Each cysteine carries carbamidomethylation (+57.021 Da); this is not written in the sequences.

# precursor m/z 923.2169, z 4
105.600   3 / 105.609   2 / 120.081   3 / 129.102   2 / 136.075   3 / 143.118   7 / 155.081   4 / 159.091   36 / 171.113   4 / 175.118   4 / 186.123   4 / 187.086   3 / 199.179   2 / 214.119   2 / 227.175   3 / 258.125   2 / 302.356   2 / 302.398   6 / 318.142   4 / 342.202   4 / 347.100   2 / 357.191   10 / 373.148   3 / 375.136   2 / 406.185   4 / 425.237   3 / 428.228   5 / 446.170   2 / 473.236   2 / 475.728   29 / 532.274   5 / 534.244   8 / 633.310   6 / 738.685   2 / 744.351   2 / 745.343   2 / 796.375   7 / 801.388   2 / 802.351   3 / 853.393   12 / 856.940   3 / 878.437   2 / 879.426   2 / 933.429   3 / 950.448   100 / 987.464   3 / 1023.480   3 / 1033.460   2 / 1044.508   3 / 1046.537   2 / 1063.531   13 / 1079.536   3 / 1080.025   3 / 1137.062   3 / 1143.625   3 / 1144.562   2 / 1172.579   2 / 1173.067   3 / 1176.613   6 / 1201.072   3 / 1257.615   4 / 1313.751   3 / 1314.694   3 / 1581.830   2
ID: GLWADCVMATGLYHCKPLVDILILPGYVQACR (prob. 99%)
PTMs: only the fixed ones
Formula: C166H261N43O44S4
Calculated monoisotopic mass: 3688.8390 Da
Intensity explained: 78%
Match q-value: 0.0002
Observed mass: 3688.838 Da
Ions assigned: 136.075 is immonium Y, 143.118 is a2, 155.081 is internal PG, 159.091 is immonium W, 171.113 is b2, 175.118 is y1, 199.179 is internal IL-28, 227.175 is internal IL, 258.125 is internal WA, 318.142 is internal PGY, 342.202 is internal DIL, 347.100 is internal ADC, 357.191 is b3, 373.148 is internal WAD, 375.136 is internal DCV, 406.185 is y3, 425.237 is internal PLVD, 428.228 is b4, 446.170 is internal ADCV, 475.728 is y8^2, 532.274 is y9^2, 534.244 is y4, 633.310 is y5, 796.375 is y6, 802.351 is b7, 853.393 is y7, 950.448 is y8, 1063.531 is y9, 1172.579 is b31^3, 1176.613 is y10, 1201.072 is b21^2, 1257.615 is b22^2

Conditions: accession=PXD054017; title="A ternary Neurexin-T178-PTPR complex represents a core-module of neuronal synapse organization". The study covers Mus musculus and Rattus norvegicus. Experimental condition: material: brain membrane fraction; treatment: none (input membranes); method: Q Exactive HF-X, HCD top25. Enzyme used for proteolysis: trypsin. Dissociation method: HCD.